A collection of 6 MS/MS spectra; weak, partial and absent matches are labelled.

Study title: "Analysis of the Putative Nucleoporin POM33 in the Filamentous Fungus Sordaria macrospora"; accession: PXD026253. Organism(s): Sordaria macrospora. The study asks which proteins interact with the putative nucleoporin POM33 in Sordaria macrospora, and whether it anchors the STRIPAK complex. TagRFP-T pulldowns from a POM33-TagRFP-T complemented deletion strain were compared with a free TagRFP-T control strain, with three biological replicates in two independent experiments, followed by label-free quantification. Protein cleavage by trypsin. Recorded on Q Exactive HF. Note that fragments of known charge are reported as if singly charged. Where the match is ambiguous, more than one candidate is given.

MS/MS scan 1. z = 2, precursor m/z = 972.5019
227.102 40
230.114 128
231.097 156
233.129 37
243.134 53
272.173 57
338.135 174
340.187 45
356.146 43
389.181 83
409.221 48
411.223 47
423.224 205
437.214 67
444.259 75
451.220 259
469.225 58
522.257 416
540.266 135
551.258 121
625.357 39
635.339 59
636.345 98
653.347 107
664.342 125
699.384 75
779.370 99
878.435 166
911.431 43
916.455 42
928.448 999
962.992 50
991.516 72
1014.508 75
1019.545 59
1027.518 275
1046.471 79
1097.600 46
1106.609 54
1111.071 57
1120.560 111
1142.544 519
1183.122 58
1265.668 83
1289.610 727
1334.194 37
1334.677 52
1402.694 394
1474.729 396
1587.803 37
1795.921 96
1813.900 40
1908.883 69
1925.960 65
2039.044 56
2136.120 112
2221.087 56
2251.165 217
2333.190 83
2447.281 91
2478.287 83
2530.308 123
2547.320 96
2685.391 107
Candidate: VILEAM[Oxidation]ESLELPLADQR at M+1
Match confidence: 40%
Lower-ranked matches: VILEAM[Oxidation]ESLELPLADQ[Deamidated]R (10%)
The extra dalton could be deamidation or an isotope peak.
Fragment ions under the best match: 699.384 is y6, 962.992 is p-H2O²⁺

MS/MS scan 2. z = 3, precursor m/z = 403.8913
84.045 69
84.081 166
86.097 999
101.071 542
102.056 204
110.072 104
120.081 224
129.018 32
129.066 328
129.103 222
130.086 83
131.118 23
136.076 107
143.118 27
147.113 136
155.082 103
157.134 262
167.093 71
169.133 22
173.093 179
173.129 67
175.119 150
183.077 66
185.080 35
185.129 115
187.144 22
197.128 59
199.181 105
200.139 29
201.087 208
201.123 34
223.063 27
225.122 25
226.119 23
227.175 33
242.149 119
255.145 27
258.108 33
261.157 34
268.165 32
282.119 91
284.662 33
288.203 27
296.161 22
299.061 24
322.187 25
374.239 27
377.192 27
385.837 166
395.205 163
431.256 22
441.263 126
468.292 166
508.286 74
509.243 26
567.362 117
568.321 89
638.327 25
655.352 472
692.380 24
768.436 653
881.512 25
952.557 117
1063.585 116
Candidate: GAEAILSH[Carbamidomethyl]LNK
Match confidence: 75%
Fragment ions: 147.113 is y1, 261.157 is y2, 374.239 is y3, 568.321 is y4, 284.662 is y4²⁺, 655.352 is y5, 768.436 is y6, 881.512 is y7, 441.263 is y7²⁺, 952.557 is y8, 129.066 is b2, 258.108 is b3, 129.103 is y1-H2O, 130.086 is y1-NH3, 638.327 is y5-NH3, 1063.585 is y9-H2O, 101.071 is a2, 157.134 is internal AI-CO, 173.093 is internal AE-CO, 173.129 is internal LS-CO, 183.077 is internal AE-H2O, 185.129 is internal AI, 199.181 is internal IL-CO, 201.087 is internal AE, 201.123 is internal LS, 227.175 is internal IL, 282.119 is internal SH[Carbamidomethyl], 377.192 is internal LSH[Carbamidomethyl]-H2O, 395.205 is internal LSH[Carbamidomethyl], 508.286 is internal ILSH[Carbamidomethyl], 509.243 is internal SH[Carbamidomethyl]LN, 84.045 is immonium E-H2O, 84.081 is immonium K-NH3, 86.097 is immonium L/I, 102.056 is immonium E, 110.072 is immonium H

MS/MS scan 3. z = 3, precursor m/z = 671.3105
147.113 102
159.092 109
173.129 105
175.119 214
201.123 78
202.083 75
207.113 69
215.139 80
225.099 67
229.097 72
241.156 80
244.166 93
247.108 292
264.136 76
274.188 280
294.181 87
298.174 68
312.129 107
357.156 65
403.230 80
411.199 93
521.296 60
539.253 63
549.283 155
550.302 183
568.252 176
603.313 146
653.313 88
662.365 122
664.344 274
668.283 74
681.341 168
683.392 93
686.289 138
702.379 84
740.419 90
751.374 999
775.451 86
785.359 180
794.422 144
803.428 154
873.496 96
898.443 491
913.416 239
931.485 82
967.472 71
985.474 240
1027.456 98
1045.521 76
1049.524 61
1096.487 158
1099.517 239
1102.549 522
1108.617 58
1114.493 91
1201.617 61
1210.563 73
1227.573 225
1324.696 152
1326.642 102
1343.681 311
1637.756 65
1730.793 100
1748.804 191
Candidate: [Formyl]-FAQSSHVQNSFSNFEVR
Match confidence: 75%
Fragment ions: 175.119 is y1, 274.188 is y2, 403.230 is y3, 550.302 is y4, 664.344 is y5, 751.374 is y6, 898.443 is y7, 985.474 is y8, 1099.517 is y9, 1227.573 is y10, 1326.642 is y11, 1637.756 is y14, 247.108 is b2, 686.289 is b6, 785.359 is b7, 913.416 is b8, 1027.456 is b9, 1114.493 is b10, 967.472 is y8-H2O, 1748.804 is y15-NH3, 229.097 is b2-H2O, 357.156 is b3-H2O, 668.283 is b6-H2O, 1096.487 is b10-H2O, 202.083 is internal NS, 225.099 is internal SH, 312.129 is internal SSH, 411.199 is internal SSHV

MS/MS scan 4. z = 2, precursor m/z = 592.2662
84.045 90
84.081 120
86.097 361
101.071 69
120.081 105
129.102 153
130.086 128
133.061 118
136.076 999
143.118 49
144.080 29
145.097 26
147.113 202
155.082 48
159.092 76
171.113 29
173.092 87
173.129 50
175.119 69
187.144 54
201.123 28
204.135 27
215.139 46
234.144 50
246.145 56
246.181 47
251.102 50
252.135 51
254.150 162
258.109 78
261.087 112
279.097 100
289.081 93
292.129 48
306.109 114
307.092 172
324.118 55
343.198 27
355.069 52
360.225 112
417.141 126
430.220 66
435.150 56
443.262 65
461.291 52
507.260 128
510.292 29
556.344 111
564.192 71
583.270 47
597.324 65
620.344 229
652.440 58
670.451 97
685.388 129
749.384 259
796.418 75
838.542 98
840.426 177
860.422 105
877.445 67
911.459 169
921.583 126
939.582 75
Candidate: [Formyl]-DYQELM[Oxidation]NVK
Match confidence: 80%
Fragment ions: 147.113 is y1, 246.181 is y2, 360.225 is y3, 507.260 is y4, 620.344 is y5, 749.384 is y6, 877.445 is y7, 307.092 is b2, 435.150 is b3, 564.192 is b4, 129.102 is y1-H2O, 130.086 is y1-NH3, 343.198 is y3-NH3, 443.262 is y4-CH4SO, 556.344 is y5-CH4SO, 685.388 is y6-CH4SO, 860.422 is y7-NH3, 430.220 is y7-H2O²⁺, 289.081 is b2-H2O, 417.141 is b3-H2O, 279.097 is a2, 258.109 is internal QE, 292.129 is internal YQ, 84.045 is immonium E-H2O, 84.081 is immonium K-NH3, 86.097 is immonium L/I, 101.071 is immonium Q, 136.076 is immonium Y

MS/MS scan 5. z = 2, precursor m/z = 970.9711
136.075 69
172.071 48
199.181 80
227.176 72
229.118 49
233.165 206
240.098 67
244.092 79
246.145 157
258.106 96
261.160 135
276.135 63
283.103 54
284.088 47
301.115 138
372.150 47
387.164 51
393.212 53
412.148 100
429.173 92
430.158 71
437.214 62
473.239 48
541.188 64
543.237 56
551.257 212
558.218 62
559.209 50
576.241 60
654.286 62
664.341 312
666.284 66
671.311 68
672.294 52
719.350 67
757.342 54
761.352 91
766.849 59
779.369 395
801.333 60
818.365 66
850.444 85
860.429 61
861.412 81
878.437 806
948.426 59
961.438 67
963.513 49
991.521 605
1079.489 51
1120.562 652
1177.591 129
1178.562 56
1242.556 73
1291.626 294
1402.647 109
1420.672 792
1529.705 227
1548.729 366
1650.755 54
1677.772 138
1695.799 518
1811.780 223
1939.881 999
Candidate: ILIDNEYSQDYLYYK at M+1
Match confidence: 45%
Fragment ions: 473.239 is y3, 1079.489 is y8, 1242.556 is y9, 227.176 is b2, 199.181 is a2, 136.075 is immonium Y

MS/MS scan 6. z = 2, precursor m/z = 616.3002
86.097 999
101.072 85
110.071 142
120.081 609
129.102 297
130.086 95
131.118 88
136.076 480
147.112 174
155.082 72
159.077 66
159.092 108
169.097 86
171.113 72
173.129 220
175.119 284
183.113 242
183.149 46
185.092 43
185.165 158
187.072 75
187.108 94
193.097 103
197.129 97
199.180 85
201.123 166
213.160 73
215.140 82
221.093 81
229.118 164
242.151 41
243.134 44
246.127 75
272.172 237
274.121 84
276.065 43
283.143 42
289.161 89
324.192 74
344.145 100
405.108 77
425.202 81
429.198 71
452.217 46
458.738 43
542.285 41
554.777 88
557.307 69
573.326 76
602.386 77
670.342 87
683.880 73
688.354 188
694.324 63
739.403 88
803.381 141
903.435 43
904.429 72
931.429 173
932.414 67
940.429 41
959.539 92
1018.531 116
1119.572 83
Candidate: no confident match